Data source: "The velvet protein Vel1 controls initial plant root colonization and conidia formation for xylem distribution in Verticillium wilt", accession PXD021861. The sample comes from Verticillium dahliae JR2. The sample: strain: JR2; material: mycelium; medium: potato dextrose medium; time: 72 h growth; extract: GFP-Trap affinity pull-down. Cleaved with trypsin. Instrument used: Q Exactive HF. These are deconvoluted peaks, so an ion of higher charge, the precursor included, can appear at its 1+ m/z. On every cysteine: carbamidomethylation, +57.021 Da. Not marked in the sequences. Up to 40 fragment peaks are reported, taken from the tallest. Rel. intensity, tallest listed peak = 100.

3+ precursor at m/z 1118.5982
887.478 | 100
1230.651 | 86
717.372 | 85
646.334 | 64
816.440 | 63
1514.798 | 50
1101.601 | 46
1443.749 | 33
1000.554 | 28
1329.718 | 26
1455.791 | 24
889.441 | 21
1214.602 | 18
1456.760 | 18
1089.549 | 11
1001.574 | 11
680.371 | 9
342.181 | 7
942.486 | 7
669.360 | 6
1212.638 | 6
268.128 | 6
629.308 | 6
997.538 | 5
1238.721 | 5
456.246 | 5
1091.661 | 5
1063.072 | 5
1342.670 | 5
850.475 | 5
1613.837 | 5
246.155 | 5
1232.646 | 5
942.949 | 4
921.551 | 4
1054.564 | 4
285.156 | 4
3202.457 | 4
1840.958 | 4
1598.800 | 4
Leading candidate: LKPPFPAAVGLFGCPSTVANVETIAVAPTICR
Assignment confidence: highly likely
Calculated mass: 3352.7676 Da; Error: +1.5 ppm; Matched intensity: 80%; Bonds covered: 14 of 31; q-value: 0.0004; Protein match: NADH dehydrogenase [ubiquinone] flavoprotein 1, mitochondrial (BJF96_g9416, A0A2J8BRA3); Protein positions: 221-252; Organism: Verticillium dahliae
Fragment annotation: [(887.478, "y8"), (1230.651, "y11"), (717.372, "y6"), (646.334, "y5"), (816.440, "y7"), (1514.798, "y14"), (1101.601, "y10"), (1443.749, "y13"), (1000.554, "y9"), (1329.718, "y12"), (1455.791, "b14"), (342.181, "internal PPF"), (1212.638, "y11-18"), (629.308, "y5-17"), (1238.721, "b12"), (456.246, "internal PSTVA"), (1091.661, "b11"), (921.551, "b9"), (285.156, "internal VAN")]